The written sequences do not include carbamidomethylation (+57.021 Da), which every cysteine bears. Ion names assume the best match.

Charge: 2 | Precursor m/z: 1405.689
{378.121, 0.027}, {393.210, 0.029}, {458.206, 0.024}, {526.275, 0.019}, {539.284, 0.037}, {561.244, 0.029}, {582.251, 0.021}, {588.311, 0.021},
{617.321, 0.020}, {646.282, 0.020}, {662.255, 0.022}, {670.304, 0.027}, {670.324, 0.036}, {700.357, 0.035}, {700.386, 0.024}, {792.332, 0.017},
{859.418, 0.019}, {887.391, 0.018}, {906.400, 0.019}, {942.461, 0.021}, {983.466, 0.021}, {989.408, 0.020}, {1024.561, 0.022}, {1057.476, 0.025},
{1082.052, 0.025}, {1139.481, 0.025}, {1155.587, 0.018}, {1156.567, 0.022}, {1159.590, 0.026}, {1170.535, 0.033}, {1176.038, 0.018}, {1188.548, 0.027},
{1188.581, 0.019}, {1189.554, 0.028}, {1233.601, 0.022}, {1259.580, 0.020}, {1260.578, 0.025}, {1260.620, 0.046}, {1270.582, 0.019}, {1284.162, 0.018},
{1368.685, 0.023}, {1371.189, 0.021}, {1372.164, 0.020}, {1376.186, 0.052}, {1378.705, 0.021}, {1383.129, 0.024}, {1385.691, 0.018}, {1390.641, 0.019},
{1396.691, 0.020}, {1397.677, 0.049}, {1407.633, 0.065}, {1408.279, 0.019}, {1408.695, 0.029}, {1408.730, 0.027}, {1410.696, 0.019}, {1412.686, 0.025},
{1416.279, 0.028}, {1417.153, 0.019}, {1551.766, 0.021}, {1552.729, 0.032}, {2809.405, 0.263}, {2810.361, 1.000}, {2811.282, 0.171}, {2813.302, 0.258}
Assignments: 539.28 (y5), 670.32 (y6), 1155.59 (y11), 1551.77 (y15), 1188.55 (b11), 1259.58 (b12), 1233.60 (y24-NH3 2+), 1057.48 (b10-H2O), 1170.54 (b11-H2O), 1396.69 (parent-H2O 2+), 2810.36 (parent), 1189.55 (b11 13C), 1260.58 (b12 13C)
Proposed peptides: {"IDVTNGVCESIAPADIAVSDIMFSSAK": 0.60}

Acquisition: Sample: Chryseobacterium nematophagum. Experimental condition: material: culture supernatant (secreted proteins); genotype: wild type; time: overnight culture; extract: TCA precipitation. Digestion: trypsin. Acquisition was done on timsTOF HT.